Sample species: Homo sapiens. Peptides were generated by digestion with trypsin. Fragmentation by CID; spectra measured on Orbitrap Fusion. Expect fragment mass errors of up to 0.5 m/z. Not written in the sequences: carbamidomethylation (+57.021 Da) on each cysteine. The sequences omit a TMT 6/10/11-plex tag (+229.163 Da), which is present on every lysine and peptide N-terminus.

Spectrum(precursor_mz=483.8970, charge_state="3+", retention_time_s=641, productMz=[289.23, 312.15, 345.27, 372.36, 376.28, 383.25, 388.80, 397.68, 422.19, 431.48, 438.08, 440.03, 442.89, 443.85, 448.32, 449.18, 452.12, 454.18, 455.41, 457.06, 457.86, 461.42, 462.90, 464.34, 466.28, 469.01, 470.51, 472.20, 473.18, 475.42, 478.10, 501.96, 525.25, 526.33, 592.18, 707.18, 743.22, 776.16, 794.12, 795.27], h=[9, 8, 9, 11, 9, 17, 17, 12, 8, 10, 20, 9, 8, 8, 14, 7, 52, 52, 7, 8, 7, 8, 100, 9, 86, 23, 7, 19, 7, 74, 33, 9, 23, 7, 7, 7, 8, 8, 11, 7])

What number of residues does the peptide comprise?
Number of residues: 11.

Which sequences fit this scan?
NM[+15.9949]SESMAAAHR, 99%

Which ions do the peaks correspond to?
mz,ion
462.90,b6²⁺
454.18,y4
478.10,precursor-H2O³⁺
525.25,y5
383.25,y3
388.80,b5-H2O²⁺
397.68,b5²⁺
372.36,y7²⁺
312.15,y2
743.22,y7
526.33,y5 13C
707.18,b4